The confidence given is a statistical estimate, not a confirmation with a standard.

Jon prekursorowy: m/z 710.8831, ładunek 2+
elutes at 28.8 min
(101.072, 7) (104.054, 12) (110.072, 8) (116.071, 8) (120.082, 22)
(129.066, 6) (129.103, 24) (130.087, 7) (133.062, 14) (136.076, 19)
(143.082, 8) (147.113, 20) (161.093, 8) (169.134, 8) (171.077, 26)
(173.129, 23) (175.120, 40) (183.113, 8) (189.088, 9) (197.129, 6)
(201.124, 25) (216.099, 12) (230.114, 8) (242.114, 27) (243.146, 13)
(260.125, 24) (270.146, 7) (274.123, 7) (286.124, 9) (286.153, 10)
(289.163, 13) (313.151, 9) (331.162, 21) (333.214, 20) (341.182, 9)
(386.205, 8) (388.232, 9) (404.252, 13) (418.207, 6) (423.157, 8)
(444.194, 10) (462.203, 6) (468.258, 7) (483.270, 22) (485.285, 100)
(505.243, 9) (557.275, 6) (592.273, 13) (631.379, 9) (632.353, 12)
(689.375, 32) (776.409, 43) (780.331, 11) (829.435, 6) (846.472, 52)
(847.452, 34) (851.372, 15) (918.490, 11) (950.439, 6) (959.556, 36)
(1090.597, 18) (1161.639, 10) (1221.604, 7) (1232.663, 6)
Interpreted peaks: 846.472 y8+ | 959.556 y9+ | 242.114 b3-H2O+ | 171.077 b2-H2O+ | 129.103 y1-H2O+ | 260.125 b3+ | 331.162 b4+ | 147.113 y1+ | 333.214 y3+ | 1090.597 y10+ | 404.252 y4+ | 104.054 imm. M | 444.194 b5-H2O+ | 1161.639 y11+ | 189.088 b2+ | 313.151 b4-H2O+ | 631.379 y6+ | 161.093 a2+ | 230.114 SAA internal | 386.205 QVAS internal | 130.087 y1-NH3+ | 274.123 AAM internal | 101.072 imm. Q | 462.203 b5+ | 557.275 b6-H2O+ | 1232.663 y12+
Matches:
* TSAAMLSQQVASVK (firm)
Theoretical neutral mass: 1419.7392 Da | Error: +8.8 ppm | Intensity explained: 39% | Cleavages seen: 9 of 13 | Species: Homo sapiens | Stretches of unproven order: T1-S2, S7-Q8, Q9-V10, S12-V13

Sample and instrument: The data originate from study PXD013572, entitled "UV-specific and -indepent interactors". Origin (species): Homo sapiens. Sample details: strain: U2OS Flp-In/T-REx; material: cells, chromatin-enriched fraction; treatment: UV-C irradiation; dose: 20 J/m2; time: 1 h after UV; medium: DMEM with 10% fetal bovine serum. Enzyme: trypsin. Peptides were fragmented with HCD and the spectra were recorded on Q Exactive.